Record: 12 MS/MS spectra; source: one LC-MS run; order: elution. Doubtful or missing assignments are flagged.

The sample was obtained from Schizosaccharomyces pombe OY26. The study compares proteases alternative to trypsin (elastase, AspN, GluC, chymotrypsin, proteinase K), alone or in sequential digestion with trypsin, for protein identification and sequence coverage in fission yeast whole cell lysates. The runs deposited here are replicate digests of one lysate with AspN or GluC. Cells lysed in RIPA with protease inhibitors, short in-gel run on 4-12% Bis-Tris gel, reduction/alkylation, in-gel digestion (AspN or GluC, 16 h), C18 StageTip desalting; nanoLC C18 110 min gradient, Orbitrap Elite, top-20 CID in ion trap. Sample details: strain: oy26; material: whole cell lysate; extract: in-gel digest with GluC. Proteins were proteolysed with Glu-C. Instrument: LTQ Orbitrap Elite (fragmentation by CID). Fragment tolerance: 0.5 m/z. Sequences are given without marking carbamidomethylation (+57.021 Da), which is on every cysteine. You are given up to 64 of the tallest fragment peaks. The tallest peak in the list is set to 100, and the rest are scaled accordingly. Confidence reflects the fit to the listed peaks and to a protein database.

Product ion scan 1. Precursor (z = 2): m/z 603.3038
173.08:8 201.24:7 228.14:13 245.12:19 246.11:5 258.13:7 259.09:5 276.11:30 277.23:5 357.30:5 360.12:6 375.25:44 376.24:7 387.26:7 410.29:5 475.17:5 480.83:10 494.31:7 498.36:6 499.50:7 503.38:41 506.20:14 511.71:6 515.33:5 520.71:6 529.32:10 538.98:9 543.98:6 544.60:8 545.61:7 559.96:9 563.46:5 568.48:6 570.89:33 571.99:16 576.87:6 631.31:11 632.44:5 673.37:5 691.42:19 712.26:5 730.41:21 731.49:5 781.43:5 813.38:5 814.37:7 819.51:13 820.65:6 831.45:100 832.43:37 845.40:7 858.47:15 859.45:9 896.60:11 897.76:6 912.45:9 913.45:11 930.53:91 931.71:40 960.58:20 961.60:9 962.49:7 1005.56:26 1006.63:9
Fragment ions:
m/z 831.45: b8
m/z 930.53: b9
m/z 375.25: y3
m/z 503.38: y9++
m/z 931.71: b9 isotope
m/z 832.43: b8 isotope
m/z 276.11: y2
m/z 1005.56: y9
m/z 691.42: y6
m/z 819.51: y7
m/z 913.45: b9-NH3
m/z 912.45: b9-H2O
m/z 559.96: y10++
m/z 1006.63: y9 isotope
m/z 376.24: y3 isotope
m/z 814.37: b8-NH3
m/z 387.26: b4
m/z 201.24: b2
m/z 820.65: y7 isotope
m/z 498.36: b5-NH3
m/z 357.30: y3-H2O
m/z 673.37: y6-H2O
m/z 813.38: b8-H2O
m/z 515.33: b5
m/z 410.29: y7++
Proposed sequence: SLGEKSNDVKE
ID confidence: near certain
Precursor error: -0.4 ppm
Explained intensity: 60%
Protein match: HMG box-containing protein C28F2.11 (SPBC28F2.11, Q9USU7)

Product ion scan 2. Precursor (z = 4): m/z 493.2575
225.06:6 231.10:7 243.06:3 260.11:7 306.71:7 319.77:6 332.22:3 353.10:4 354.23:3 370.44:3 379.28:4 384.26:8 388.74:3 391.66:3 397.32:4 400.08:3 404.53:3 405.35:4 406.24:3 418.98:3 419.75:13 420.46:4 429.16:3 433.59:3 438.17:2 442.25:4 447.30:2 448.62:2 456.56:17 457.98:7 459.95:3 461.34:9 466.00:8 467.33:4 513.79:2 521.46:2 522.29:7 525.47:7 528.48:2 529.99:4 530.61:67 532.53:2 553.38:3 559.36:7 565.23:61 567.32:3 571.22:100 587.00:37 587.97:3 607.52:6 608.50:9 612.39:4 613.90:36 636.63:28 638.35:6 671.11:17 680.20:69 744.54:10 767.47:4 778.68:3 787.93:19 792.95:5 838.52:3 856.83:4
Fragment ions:
m/z 571.22: y14+++
m/z 680.20: y11++
m/z 530.61: y8++
m/z 587.00: y9++
m/z 613.90: y15+++
m/z 636.63: y10++
m/z 456.56: b8++
m/z 671.11: y11-H2O++
m/z 608.50: b15+++
m/z 260.11: b2
m/z 397.32: b3
m/z 612.39: b5
Proposed sequence: MKHSKSVLPRECVRNE
ID confidence: very likely
Precursor error: +1.2 ppm
Explained intensity: 57%
Protein match: Hexokinase-2 (hxk2, P50521)

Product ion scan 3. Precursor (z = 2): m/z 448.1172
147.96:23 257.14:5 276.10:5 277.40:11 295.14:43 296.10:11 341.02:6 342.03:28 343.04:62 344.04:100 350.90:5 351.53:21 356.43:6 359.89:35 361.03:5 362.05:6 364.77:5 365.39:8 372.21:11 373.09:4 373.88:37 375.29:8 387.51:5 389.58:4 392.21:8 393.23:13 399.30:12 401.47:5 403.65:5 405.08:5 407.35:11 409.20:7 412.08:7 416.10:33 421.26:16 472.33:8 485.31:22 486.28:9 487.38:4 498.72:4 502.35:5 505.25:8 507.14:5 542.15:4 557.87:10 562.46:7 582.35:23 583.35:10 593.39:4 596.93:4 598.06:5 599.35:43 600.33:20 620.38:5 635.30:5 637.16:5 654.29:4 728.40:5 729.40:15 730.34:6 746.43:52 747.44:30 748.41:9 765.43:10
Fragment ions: none
Proposed sequence: unknown

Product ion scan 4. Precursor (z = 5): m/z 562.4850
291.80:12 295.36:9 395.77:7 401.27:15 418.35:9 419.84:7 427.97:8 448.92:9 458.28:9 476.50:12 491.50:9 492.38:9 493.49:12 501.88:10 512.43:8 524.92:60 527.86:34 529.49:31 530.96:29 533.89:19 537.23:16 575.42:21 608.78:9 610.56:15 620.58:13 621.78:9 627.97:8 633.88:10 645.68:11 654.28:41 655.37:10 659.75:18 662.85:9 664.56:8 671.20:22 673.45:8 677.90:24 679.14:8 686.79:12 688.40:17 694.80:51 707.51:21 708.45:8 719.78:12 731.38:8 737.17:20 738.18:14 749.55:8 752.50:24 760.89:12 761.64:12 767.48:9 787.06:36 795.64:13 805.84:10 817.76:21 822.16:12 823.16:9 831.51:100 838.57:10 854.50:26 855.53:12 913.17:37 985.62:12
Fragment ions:
m/z 694.80: y18+++
m/z 654.28: y11++
m/z 529.49: b4
m/z 854.50: y7
m/z 610.56: y10++
m/z 401.27: b3
m/z 795.64: b14++
m/z 855.53: y7 isotope
m/z 493.49: y8++
m/z 985.62: y8
m/z 295.36: y2
m/z 767.48: y6
m/z 427.97: y7++
m/z 749.55: y6-H2O
Proposed sequence: RIMKAQALRDTSMSAYMSSRKTFE
ID confidence: near certain
Precursor error: +0.2 ppm
Explained intensity: 24%
Protein match: Heat shock protein 90 homolog (swo1, P41887)

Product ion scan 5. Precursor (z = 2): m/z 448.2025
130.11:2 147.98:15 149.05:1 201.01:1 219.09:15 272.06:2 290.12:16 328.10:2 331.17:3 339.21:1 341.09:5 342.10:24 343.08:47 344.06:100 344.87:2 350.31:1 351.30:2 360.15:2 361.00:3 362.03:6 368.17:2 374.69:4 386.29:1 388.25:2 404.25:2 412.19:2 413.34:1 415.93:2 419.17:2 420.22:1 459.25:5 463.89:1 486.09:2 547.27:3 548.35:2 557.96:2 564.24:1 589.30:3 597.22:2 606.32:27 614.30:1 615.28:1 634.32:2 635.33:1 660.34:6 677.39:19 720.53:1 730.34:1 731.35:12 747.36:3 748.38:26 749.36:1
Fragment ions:
m/z 606.32: b5
m/z 748.38: b7
m/z 677.39: b6
m/z 290.12: y3
m/z 147.98: y1
m/z 219.09: y2
m/z 731.35: b7-NH3
m/z 660.34: b6-NH3
m/z 459.25: b4
m/z 589.30: b5-NH3
m/z 419.17: y4-H2O
m/z 749.36: b7 isotope
Proposed sequence: LNCAFAAE
ID confidence: very likely
Precursor error: -0.1 ppm
Explained intensity: 37%

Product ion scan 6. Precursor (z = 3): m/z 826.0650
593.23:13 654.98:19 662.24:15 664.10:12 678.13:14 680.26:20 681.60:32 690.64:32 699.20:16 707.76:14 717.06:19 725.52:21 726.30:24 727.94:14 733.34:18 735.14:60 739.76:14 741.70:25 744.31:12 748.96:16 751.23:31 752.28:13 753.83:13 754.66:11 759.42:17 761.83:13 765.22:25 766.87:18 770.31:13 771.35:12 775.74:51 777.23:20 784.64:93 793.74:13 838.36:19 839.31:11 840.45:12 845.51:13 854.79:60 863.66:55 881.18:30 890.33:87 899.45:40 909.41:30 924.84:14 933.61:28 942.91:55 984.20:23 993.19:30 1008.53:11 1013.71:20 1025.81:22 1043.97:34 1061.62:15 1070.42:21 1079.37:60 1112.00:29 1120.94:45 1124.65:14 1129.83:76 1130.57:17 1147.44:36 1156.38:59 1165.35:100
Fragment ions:
m/z 1165.35: b25++
m/z 784.64: b16++
m/z 1129.83: b24++
m/z 1079.37: y12
m/z 735.14: b15++
m/z 942.91: b20++
m/z 863.66: b18++
m/z 1043.97: b22++
m/z 751.23: y8
m/z 909.41: y10
m/z 993.19: b21++
m/z 881.18: b8
m/z 680.26: y7
m/z 838.36: y9
m/z 699.20: b14++
m/z 662.24: y7-H2O
m/z 593.23: y6
m/z 752.28: y8 isotope
m/z 664.10: b6-H2O or b13++
m/z 1008.53: y11
m/z 839.31: y9 isotope
Proposed sequence: INTTHDQAAATTTAAVASASTTATAE
ID confidence: near certain
Precursor error: +0.3 ppm
Explained intensity: 43%
Protein match: Meiotically up-regulated protein C8C9.04 (SPAC8C9.04, O14273)

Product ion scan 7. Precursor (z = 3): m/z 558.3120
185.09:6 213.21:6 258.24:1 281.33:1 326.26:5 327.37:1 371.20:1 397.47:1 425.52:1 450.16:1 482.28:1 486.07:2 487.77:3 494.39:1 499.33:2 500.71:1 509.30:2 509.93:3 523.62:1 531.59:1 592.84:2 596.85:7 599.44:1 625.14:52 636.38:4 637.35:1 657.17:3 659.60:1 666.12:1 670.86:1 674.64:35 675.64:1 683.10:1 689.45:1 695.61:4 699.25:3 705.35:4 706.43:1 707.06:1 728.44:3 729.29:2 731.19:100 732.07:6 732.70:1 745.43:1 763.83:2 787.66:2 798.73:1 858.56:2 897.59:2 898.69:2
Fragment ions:
m/z 731.19: y13++
m/z 625.14: y11++
m/z 674.64: y12++
m/z 213.21: b2
m/z 185.09: a2
m/z 326.26: b3
m/z 728.44: y6-H2O
m/z 487.77: y13+++
m/z 729.29: y6-H2O isotope
Proposed sequence: VILVGGMTRM[Oxidation]PRVVE
ID confidence: likely
Alternative assignments: VILVGGM[Oxidation]TRMPRVVE, long shot
Same sequence; the site is what is uncertain.
Protein match: Iron-sulfur cluster biogenesis chaperone, mitochondrial (ssc1, P22774)

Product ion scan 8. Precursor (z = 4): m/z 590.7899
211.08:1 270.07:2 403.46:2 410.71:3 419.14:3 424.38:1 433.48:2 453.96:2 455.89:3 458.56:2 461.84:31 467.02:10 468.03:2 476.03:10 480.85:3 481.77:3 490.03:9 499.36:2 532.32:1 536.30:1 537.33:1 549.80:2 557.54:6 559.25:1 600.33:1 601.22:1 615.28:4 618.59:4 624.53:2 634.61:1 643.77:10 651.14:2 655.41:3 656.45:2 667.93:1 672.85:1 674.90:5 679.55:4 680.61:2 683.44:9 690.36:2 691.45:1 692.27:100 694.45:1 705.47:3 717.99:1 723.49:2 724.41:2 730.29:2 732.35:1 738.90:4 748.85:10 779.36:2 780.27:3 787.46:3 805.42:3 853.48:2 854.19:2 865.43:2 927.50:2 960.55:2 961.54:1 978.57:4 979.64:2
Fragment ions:
m/z 692.27: y12++
m/z 461.84: y12+++
m/z 643.77: y11++
m/z 748.85: y13++
m/z 490.03: b8++
m/z 978.57: b8
m/z 655.41: b5
m/z 780.27: y6
m/z 853.48: y15++
m/z 960.55: b8-H2O
m/z 927.50: y7
m/z 656.45: b5 isotope
m/z 979.64: b8 isotope
m/z 961.54: b8-H2O isotope
Proposed sequence: [Acetyl]-MDKHTPLLPGDSVFSRCKTE
ID confidence: near certain
Precursor error: +0.2 ppm
Explained intensity: 58%
Protein match: Putative phospho-2-dehydro-3-deoxyheptonate aldolase (SPAC24H6.10c, Q09755)

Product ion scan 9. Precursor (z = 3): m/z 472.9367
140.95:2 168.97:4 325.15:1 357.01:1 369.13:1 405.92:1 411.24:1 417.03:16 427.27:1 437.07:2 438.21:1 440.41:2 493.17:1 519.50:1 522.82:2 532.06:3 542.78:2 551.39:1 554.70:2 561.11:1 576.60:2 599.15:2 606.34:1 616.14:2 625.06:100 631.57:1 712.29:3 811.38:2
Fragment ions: none
Proposed sequence: unassigned

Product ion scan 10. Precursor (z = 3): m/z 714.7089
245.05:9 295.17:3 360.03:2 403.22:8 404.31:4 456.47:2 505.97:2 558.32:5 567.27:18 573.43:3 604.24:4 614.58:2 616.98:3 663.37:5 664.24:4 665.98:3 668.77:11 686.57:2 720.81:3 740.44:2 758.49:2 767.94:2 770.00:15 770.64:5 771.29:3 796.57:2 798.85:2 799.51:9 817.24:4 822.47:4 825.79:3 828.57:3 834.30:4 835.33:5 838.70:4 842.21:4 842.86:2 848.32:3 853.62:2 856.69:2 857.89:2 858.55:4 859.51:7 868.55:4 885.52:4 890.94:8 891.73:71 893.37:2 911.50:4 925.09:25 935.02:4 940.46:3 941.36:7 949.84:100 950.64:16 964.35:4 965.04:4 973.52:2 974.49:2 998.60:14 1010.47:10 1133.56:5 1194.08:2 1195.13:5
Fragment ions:
m/z 949.84: b17++
m/z 891.73: b16++
m/z 770.00: b14++
m/z 799.51: b7
m/z 245.05: y2
m/z 604.24: y5
m/z 817.24: y7
m/z 686.57: b6
m/z 360.03: y3
Proposed sequence: TLLARMIKLDAVNVEDDPE
ID confidence: near certain
Precursor error: +0.5 ppm
Explained intensity: 45%
Protein match: BAG family molecular chaperone regulator 1B (bag102, O59739)

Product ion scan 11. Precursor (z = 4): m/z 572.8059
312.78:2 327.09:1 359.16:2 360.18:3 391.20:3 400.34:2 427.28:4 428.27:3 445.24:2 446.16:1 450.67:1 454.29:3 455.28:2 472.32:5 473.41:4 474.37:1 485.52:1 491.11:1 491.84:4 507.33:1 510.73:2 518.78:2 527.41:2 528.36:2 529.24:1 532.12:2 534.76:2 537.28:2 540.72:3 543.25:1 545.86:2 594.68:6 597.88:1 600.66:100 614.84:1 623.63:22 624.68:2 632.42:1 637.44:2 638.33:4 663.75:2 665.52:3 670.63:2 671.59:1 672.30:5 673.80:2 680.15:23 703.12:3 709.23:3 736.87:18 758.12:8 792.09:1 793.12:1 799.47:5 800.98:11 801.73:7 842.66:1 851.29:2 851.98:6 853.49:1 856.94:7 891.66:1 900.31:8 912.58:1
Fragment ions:
m/z 600.66: y15+++
m/z 680.15: y11++
m/z 623.63: y10++
m/z 736.87: y12++
m/z 800.98: y13++
m/z 472.32: b4-H2O
m/z 799.47: b7-H2O
m/z 360.18: b3-NH3
m/z 359.16: b3-H2O
Proposed sequence: QFTIPTELLHRVTDRFVSE
ID confidence: near certain
Precursor error: -0.7 ppm
Explained intensity: 57%
Protein match: Hexokinase-1 (hxk1, Q09756)

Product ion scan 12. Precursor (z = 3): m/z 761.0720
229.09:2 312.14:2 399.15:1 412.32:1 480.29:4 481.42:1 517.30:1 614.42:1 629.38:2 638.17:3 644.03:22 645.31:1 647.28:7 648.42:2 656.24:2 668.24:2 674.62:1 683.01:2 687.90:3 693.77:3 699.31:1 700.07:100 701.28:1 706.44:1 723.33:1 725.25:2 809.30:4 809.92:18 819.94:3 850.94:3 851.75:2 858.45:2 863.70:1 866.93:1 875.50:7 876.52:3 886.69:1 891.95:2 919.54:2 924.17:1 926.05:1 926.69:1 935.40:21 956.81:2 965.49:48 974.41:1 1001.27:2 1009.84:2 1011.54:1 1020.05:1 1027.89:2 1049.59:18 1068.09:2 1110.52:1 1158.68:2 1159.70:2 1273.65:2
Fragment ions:
m/z 700.07: b13++
m/z 965.49: y17++
m/z 644.03: y17+++
m/z 809.92: y14++
m/z 229.09: y2
m/z 656.24: b18+++
Proposed sequence: LAPAPVDPSVHKWFYISGSPL
ID confidence: very likely
Precursor error: -0.1 ppm
Explained intensity: 58%
Protein match: Inorganic pyrophosphatase (ppa1, P19117)